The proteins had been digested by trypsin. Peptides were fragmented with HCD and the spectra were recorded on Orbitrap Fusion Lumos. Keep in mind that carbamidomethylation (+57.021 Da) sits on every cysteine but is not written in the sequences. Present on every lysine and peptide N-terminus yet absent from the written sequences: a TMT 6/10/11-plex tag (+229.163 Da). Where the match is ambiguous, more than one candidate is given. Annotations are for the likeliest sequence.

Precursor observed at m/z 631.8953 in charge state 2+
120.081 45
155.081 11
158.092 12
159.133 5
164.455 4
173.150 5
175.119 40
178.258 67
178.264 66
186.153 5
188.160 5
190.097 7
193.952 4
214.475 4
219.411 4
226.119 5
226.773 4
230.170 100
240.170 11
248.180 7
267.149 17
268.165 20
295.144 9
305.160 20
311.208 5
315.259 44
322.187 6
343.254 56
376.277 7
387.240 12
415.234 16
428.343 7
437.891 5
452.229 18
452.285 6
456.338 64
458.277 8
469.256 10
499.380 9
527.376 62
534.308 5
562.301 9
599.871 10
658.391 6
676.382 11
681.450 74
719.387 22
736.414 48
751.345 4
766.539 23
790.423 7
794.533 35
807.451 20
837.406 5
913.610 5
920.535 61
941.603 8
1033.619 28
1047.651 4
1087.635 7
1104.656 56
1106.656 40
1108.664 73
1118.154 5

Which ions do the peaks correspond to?
175.119 y1 | 322.187 y2 | 469.256 y3 | 736.414 y6 | 807.451 y7 | 920.535 y8 | 343.254 b1 | 456.338 b2 | 527.376 b3 | 681.450 b5 | 794.533 b6 | 941.603 b7 | 158.092 y1-NH3 | 305.160 y2-NH3 | 452.229 y3-NH3 | 719.387 y6-NH3 | 790.423 y7-NH3 | 315.259 a1 | 428.343 a2 | 499.380 a3 | 766.539 a6 | 913.610 a7 | 155.081 int(PG) | 226.119 int(APG) | 267.149 int(FF-CO) | 268.165 int(PGI) | 295.144 int(FF) | 415.234 int(PGIF) | 562.301 int(PGIFF) | 120.081 immonium F | 230.170 tag ion

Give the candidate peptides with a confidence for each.
#1 ILAPGIFFR, 99%

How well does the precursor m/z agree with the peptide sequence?
Error in ppm: +0.9 (calculated m/z 631.8948).